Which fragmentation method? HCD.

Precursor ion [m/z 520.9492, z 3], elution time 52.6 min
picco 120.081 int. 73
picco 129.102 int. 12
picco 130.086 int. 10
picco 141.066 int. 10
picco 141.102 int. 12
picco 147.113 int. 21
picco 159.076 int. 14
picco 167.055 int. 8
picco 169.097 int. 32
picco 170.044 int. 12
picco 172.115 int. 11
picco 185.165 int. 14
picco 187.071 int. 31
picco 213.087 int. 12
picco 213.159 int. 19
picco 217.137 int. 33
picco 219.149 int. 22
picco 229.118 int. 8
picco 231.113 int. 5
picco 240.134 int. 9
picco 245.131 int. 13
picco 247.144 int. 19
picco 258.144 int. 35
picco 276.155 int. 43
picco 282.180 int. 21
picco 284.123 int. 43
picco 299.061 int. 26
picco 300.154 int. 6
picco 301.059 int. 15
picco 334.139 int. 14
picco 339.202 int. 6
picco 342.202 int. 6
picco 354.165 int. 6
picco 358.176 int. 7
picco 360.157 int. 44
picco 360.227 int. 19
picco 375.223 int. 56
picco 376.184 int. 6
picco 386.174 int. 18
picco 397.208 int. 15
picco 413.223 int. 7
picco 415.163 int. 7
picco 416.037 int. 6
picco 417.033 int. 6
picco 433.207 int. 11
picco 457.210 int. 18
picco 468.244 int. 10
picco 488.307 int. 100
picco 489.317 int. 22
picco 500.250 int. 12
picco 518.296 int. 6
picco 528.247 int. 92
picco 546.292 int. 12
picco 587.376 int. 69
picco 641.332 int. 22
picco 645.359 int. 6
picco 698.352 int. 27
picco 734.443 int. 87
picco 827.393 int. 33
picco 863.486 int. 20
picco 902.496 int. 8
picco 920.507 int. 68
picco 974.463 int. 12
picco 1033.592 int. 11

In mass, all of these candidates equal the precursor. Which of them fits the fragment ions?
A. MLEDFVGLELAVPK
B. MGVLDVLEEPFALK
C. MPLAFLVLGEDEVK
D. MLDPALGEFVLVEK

Candidate D: MLDPALGEFVLVEK.

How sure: 99%
What each peak is: 147.113 [y1 +K], 276.155 [y2 +E], 375.223 [y3 +V], 488.307 [y4 +L], 587.376 [y5 +V], 734.443 [y6 +F], 863.486 [y7 +E], 920.507 [y8 +G], 1033.592 [y9 +L], 245.131 [b2 +ML], 360.157 [b3 +D], 457.210 [b4 +P], 528.247 [b5 +A], 641.332 [b6 +L], 698.352 [b7 +G], 827.393 [b8 +E], 974.463 [b9 +F], 129.102 [y1-H2O], 130.086 [y1-NH3], 258.144 [y2-H2O], 902.496 [y8-H2O], 217.137 [a2], 500.250 [a5], 141.102 [int. PA-CO], 159.076 [int. GE-CO], 169.097 [int. PA], 185.165 [int. VL-CO], 187.071 [int. GE], 213.087 [int. DP], 213.159 [int. VL], 219.149 [int. FV-CO], 229.118 [int. LD], 247.144 [int. FV], 282.180 [int. PAL], 284.123 [int. DPA], 300.154 [int. LGE], 334.139 [int. GEF], 339.202 [int. PALG], 342.202 [int. LVE], 358.176 [int. EFV-H2O], 360.227 [int. FVL], 376.184 [int. EFV], 397.208 [int. LDPA], 433.207 [int. GEFV], 468.244 [int. PALGE], 120.081 [immonium F]